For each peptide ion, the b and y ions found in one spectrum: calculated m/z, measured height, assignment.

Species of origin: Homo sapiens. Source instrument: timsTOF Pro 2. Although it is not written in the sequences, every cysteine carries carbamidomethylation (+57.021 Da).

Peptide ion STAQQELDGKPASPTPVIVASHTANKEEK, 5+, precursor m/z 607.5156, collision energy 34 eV
(388.1827 37) b4,
(410.2140 40) y7(2+),
(478.7434 46) y8(2+),
(522.2595 48) y9(2+),
(557.7780 40) y10(2+),
(607.3122 53) y11(2+),
(663.8542 54) y12(2+),
(761.9149 46) y14(2+),
(819.4207 39) y7,
(904.4811 100) y17(2+),
(956.4796 25) y8,
(1043.5116 35) y9,
(1114.5487 37) y10,
(1213.6172 12) y11,
(1326.7012 5) y12

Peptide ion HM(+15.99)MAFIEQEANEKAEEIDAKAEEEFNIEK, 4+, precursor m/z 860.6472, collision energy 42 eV
(285.1016 62) b2,
(487.1792 26) b4,
(503.2824 46) y4,
(634.2476 76) b5,
(650.3508 62) y5,
(654.3275 65) y11(2+),
(724.3027 59) b12(2+),
(747.3317 45) b6,
(779.3934 42) y6,
(832.9043 52) y14(2+),
(876.3743 95) b7,
(888.3900 55) b15(2+),
(897.4256 63) y15(2+),
(908.4360 32) y7,
(932.9442 62) y16(2+),
(952.9113 35) b16(2+),
(996.9916 42) y17(2+),
(1004.4329 52) b8,
(1009.4533 64) b17(2+),
(1037.4786 65) y8,
(1061.5129 100) y18(2+),
(1066.9668 44) b18(2+),
(1102.4854 68) b19(2+),
(1108.5157 24) y9,
(1118.5344 23) y19(2+),
(1133.4755 18) b9,
(1154.0530 75) y20(2+),
(1166.5328 52) b20(2+),
(1204.5126 40) b10,
(1236.6107 69) y10,
(1266.5728 18) b22(2+),
(1307.6478 40) y11,
(1347.1249 45) y23(2+),
(1422.6747 51) y12,
(1447.5980 20) b12,
(1469.1495 69) b25(2+),
(1646.7301 45) b14

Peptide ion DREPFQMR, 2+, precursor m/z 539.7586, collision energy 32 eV
(401.1779 42) b3,
(434.2180 64) y3,
(581.2864 48) y4,
(645.2991 38) b5,
(678.3392 100) y5,
(773.3577 26) b6,
(807.3818 61) y6,
(904.3982 38) b7

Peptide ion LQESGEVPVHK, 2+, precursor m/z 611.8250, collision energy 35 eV
(242.1499 31) b2,
(371.1925 22) b3,
(458.2245 23) b4,
(480.2929 100) y4,
(579.3613 42) y5,
(644.2886 26) b6,
(708.4039 20) y6,
(743.3570 16) b7,
(765.4254 49) y7,
(852.4574 58) y8,
(981.5000 80) y9,
(1109.5586 25) y10

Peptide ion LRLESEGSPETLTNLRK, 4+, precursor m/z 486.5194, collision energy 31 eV
(270.1924 98) b2,
(316.1979 63) y5(2+),
(383.2765 100) b3,
(423.2638 71) y7(2+),
(436.7272 34) b8(2+),
(512.3191 34) b4,
(530.3409 71) y4,
(536.3115 60) y9(2+),
(599.3511 39) b5,
(608.3383 54) y11(2+),
(631.3886 89) y5,
(744.4727 17) y6,
(785.4152 18) b7,
(845.5203 34) y7,
(974.5629 36) y8

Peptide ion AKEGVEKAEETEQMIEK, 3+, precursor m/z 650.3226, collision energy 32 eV
(276.1554 61) y2,
(329.1819 51) b3,
(371.7083 73) b7(2+),
(536.2695 46) b10(2+),
(614.3144 50) b6,
(648.3385 31) y5,
(651.3146 82) b12(2+),
(715.3439 45) b13(2+),
(732.8480 47) y12(2+),
(777.3811 42) y6,
(780.8641 67) b14(2+),
(782.3821 58) y13(2+),
(810.8929 81) y14(2+),
(813.4465 15) b8,
(875.4142 48) y15(2+),
(878.4288 38) y7,
(901.9275 53) b16(2+),
(1007.4714 21) y8,
(1136.5140 100) y9,
(1207.5511 35) y10

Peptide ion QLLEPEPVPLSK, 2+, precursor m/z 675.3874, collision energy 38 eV
(444.2816 19) y4,
(484.2766 34) b4,
(640.4028 100) y6,
(710.3719 25) b6,
(866.4982 36) y8,
(995.5408 34) y9,
(1108.6249 32) y10

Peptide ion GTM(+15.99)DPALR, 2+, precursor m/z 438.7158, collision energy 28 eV
(288.2030 32) y2,
(306.1118 34) b3,
(359.2401 26) y3,
(421.1388 23) b4,
(456.2929 100) y4,
(571.3198 25) y5,
(702.3127 25) b7,
(718.3552 27) y6,
(819.4029 9) y7

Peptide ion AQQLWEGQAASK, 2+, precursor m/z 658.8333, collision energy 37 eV
(328.1616 48) b3,
(376.2191 53) y4,
(441.2456 77) b4,
(561.2991 46) y6,
(627.3250 100) b5,
(690.3417 48) y7,
(876.4210 70) y8,
(989.5051 39) y9,
(1117.5636 65) y10,
(1170.5538 37) b11

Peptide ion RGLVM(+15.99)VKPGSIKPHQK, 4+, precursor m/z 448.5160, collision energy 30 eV
(275.1714 71) y2,
(327.2139 77) b3,
(412.2303 86) y3,
(426.2823 93) b4,
(447.7614 67) y8(2+),
(509.2831 58) y4,
(560.3353 100) y10(2+),
(573.3177 10) b5,
(637.3780 78) y5,
(672.3862 50) b6,
(800.4811 78) b7

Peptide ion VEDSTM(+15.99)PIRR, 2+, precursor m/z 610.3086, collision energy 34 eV
(344.1452 92) b3,
(431.1772 100) b4,
(532.2249 62) b5,
(541.3569 28) y4,
(688.3923 56) y5,
(789.4399 71) y6,
(1045.4983 63) b9

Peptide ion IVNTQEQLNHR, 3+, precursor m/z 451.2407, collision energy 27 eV
(426.2208 35) y3,
(428.2504 46) b4,
(462.7359 57) y7(2+),
(513.2598 69) y8(2+),
(539.3049 61) y4,
(570.2812 100) y9(2+),
(619.8154 78) y10(2+),
(667.3634 52) y5,
(796.4060 58) y6,
(924.4646 56) y7,
(1025.5123 7) y8